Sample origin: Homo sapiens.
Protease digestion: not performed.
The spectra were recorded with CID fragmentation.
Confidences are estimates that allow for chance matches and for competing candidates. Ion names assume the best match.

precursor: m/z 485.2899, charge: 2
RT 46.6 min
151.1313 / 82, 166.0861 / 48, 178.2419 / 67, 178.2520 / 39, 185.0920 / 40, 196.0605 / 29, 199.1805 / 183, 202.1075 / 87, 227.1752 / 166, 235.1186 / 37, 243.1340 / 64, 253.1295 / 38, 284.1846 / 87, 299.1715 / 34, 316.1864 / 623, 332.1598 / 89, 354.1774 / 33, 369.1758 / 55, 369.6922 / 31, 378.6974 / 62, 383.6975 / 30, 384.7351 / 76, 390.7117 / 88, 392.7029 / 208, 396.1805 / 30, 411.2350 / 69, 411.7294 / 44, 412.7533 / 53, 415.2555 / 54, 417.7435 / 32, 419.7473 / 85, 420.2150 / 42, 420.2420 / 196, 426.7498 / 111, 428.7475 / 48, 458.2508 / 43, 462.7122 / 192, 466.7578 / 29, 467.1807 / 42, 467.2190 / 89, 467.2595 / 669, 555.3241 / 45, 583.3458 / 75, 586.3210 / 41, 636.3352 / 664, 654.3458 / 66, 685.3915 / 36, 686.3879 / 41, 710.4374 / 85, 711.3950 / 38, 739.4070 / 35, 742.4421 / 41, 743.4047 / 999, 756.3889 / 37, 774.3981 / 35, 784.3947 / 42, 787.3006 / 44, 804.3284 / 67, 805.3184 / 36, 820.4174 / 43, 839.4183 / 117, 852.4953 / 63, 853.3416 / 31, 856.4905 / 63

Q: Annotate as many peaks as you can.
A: y4 = 415.2555, y6 = 686.3879, y7 = 743.4047, y8 = 856.4905, y8^2+ = 428.7475, b2 = 227.1752, b5 = 555.3241, b7 = 739.4070, b8 = 852.4953, b8^2+ = 426.7498, y8-H2O^2+ = 419.7473, b8-H2O^2+ = 417.7435, a2 = 199.1805

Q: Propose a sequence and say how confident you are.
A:
* ILGDRPSLV | 0.99

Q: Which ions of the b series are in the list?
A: b2, b5, b7 and b8.

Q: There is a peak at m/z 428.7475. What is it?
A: The ion observed at m/z 428.7475 is y8^2+. It represents the last 8 residues (LGDRPSLV), charge 2+.